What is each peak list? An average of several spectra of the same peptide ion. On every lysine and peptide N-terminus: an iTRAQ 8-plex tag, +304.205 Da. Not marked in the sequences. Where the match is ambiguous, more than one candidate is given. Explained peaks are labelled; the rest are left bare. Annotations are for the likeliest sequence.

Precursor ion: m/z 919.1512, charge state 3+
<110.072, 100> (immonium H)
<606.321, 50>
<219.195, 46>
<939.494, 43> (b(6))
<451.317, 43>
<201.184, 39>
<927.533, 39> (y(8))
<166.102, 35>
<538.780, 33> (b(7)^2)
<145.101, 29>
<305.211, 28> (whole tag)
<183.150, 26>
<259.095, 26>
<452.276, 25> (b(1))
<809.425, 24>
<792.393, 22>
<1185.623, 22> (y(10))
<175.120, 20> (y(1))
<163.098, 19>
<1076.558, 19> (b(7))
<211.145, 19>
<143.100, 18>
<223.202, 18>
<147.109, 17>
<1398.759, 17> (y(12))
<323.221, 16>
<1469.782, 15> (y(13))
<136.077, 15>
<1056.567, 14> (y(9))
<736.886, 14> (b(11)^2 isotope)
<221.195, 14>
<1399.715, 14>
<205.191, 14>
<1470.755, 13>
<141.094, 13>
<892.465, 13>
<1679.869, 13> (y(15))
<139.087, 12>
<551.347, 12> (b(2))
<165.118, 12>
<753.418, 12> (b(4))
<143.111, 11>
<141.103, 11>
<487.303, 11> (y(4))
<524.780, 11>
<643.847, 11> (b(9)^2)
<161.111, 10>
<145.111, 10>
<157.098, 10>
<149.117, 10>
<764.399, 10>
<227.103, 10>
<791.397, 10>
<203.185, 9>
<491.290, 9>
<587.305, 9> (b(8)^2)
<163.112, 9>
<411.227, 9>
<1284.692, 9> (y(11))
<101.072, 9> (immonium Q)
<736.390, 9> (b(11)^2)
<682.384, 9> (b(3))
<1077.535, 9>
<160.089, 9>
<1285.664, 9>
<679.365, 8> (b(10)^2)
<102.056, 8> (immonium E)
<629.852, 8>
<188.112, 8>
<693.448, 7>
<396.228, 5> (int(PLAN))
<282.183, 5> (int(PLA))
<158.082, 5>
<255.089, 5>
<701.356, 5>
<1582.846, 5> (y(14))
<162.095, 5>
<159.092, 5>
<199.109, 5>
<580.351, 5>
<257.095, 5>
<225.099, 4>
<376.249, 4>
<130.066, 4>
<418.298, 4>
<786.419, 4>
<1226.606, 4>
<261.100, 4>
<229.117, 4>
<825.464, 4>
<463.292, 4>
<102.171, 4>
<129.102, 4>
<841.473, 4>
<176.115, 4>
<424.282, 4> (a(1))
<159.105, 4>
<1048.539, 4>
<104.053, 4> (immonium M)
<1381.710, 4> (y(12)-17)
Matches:
1. FVMAADHPLANVEEPLTEAQLR | confident, 99%
Elemental formula: C115[13C]7H195N32[15N]O37S
Theoretical neutral mass: 2754.4318 Da
Matched intensity: 38%
Organism: Escherichia coli

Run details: The sample was obtained from Escherichia coli. The spectra were recorded with HCD fragmentation.